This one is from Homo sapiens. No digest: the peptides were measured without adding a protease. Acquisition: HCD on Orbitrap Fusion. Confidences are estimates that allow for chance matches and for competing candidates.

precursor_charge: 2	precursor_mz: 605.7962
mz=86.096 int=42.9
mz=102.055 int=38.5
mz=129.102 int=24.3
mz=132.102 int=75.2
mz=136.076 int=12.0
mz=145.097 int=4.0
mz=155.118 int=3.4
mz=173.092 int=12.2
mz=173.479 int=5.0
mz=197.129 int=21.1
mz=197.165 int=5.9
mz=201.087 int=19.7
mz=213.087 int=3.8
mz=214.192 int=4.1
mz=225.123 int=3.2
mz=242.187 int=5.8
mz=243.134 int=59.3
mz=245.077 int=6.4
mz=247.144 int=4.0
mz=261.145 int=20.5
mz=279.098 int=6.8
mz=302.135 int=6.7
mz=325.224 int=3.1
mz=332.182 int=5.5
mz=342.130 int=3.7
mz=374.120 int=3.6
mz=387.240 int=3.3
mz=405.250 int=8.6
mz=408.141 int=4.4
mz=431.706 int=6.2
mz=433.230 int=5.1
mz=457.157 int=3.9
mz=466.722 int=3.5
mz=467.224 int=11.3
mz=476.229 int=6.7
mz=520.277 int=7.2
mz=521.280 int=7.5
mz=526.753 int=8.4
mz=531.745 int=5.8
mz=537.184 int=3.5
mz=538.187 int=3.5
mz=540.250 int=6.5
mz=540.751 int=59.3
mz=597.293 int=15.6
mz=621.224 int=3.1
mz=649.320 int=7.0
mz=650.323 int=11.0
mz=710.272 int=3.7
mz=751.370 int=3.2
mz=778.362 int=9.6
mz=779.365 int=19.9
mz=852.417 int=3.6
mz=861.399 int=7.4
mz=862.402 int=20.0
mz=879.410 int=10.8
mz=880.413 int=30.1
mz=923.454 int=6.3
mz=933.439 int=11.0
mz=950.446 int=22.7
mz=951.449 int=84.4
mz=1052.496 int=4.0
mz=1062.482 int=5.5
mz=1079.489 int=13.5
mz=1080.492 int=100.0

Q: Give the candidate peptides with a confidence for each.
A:
1. KIYDEETAEL: 99%

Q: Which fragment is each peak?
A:
* 86.096 = imm L/I
* 102.055 = imm E
* 132.102 = y1
* 136.076 = imm Y
* 214.192 = a2
* 242.187 = b2
* 243.134 = y2-H2O
* 261.145 = y2
* 302.135 = internal-ETA
* 332.182 = y3
* 374.120 = internal-DEE
* 387.240 = b3-H2O
* 405.250 = b3
* 408.141 = internal-YDE
* 433.230 = y4
* 466.722 = b8-H2O²⁺
* 520.277 = b4
* 537.184 = internal-YDEE
* 540.250 = b9²⁺
* 649.320 = b5
* 778.362 = b6
* 861.399 = b7-H2O
* 879.410 = b7
* 950.446 = b8
* 1079.489 = b9